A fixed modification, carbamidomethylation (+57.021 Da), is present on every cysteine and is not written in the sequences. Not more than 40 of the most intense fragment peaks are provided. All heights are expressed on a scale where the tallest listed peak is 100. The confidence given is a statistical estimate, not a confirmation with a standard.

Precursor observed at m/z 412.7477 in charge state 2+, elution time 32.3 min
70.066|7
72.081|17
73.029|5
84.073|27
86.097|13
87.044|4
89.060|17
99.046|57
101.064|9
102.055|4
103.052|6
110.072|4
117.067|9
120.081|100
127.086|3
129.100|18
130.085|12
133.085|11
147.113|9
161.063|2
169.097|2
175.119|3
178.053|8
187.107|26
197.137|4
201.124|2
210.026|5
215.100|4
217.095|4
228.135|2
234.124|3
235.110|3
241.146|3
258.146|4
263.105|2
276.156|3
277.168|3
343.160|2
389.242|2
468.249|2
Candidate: SIGIPVAAP, 0.90
Modified residues: none
Molecular formula: C38H65N9O11
Error: +0.6 ppm
Intensity explained: 17%
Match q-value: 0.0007
From protein: non-specific serine/threonine protein kinase (1810024B03Rik, Q8BWE1)
Position in protein: 192-200
Residues whose order the peaks leave open: S1-I2, I4-A7, A8-P9
Peaks accounted for: P immonium at 70.066, V immonium at 72.081, L/I immonium at 86.097, y(2)-H2O at 169.097, y(2) at 187.107, b(2) at 201.124, b(3) at 258.146

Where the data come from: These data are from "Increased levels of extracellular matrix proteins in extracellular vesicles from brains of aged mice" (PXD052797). The biological material was derived from Mus musculus. Sample conditions: strain: C57BL/6J; material: brain extracellular vesicles. Peptides were generated by digestion with trypsin. Instrument: Q Exactive HF.